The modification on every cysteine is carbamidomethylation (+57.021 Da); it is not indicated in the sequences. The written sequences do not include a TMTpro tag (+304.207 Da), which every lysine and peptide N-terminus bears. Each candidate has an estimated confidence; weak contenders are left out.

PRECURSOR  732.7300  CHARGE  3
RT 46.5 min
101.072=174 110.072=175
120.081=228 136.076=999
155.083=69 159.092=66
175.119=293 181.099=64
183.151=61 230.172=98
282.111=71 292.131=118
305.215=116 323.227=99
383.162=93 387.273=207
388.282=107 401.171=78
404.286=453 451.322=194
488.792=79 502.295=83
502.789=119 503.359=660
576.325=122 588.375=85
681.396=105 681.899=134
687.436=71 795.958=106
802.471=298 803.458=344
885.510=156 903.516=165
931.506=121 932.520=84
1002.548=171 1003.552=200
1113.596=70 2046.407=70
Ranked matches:
#1 VVPSDTYQAQAMVDIVR (0.99)
Theoretical neutral mass: 2195.1581 Da | Precursor error: +4.6 ppm | Backbone bonds with an ion: 11 of 16 | Protein match: Metabotropic glutamate receptor 4 (Grm4, Q68EF4) | Residues: 198-214 | Species: Mus musculus | Order not shown by the fragments: P3-S4, Y7-Q8, A11-V13, I15-V16
Assignments: 175.119 -> y1, 387.273 -> y3, 502.295 -> y4, 803.458 -> y7, 931.506 -> y8, 1002.548 -> y9, 404.286 -> b1, 503.359 -> b2, 687.436 -> b4, 802.471 -> b5, 903.516 -> b6, 1113.596 -> y10-NH3, 885.510 -> b6-H2O, 292.131 -> internal YQ, 401.171 -> internal PSDT, 101.072 -> immonium Q, 136.076 -> immonium Y, 305.215 -> tag ion, 1003.552 -> y9 isotope

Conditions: This sample is of Mus musculus origin. Proteins were cut into peptides with trypsin. These spectra were measured on Orbitrap Fusion Lumos.